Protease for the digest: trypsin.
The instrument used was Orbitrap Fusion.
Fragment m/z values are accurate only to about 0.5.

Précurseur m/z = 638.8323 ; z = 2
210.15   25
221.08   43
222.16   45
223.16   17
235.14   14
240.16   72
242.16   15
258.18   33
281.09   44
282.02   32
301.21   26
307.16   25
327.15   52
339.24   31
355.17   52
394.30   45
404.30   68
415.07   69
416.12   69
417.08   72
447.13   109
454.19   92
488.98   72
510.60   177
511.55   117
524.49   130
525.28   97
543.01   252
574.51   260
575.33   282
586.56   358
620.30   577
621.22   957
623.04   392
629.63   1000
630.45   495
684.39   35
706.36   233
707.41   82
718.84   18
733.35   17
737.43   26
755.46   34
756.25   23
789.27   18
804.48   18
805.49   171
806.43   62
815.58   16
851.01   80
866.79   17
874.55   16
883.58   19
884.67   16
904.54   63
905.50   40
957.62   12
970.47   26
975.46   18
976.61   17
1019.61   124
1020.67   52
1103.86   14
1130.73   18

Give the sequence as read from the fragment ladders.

Precursor m/z 638.8323 at 2+ works out to 1275.650 Da neutral mass.

y ions in order from the C-terminus, measured from water plus a proton (19.018):
y2 307.16: +288.14 = a gap that fits C(+57.02) + K/Q (order open)
y3 394.30: +87.14 = S
y 706.36: +312.06 = a mass that would fit R + R
y 805.49: +99.13 = V
y 904.54: +99.05 = V
y 1019.61: +115.07 = D
Mass difference, last y ion to MH+: 257.05 = a gap that fits A + W, or C(+57.02) + P, or E + K/Q, or R + T (order open)

b ions read from the N-terminal end; the starting point is a proton (1.007):
b2 258.18: +257.17 = a gap that fits A + W, or C(+57.02) + P, or E + K/Q, or R + T (order open)
b 684.39: +426.21 = an unassigned stretch
b 755.46: +71.07 = A
b 883.58: +128.12 = K/Q
b 970.47: +86.89 = S
From the final b ion to the whole peptide (MH+ minus water): 288.18 = a gap that fits C(+57.02) + K/Q (order open)

From b 684.39, y 706.36 and the neutral mass: 113.09 = L/I

Result: [257.17 Da]DVVLA(K/Q)S[288.14 Da], incomplete where a mass is shown. L stands for leucine or isoleucine, which have the same mass.

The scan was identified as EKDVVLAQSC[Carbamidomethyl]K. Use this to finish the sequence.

The gap of 257.17 is EK, calculated 257.138.
The gap of 288.14 is C[Carbamidomethyl]K, calculated 288.126.
Whole peptide: calculated 1275.649 Da, measured 1275.650.

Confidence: very high
Fragment matches:
prec-18^2 629.63
y5-18 575.33
y10^2 574.51
y6 706.36
y9^2 510.60
y7 805.49
y9 1019.61
b4-18 454.19
y6 iso1 707.41
b2-18 240.16
y8 904.54
y7 iso1 806.43
y9 iso1 1020.67
b3-18 355.17
y3 394.30
y8 iso1 905.50
b6 684.39
b7 755.46
b2 258.18
b9 970.47
b7-18 737.43
y2 307.16
b8 883.58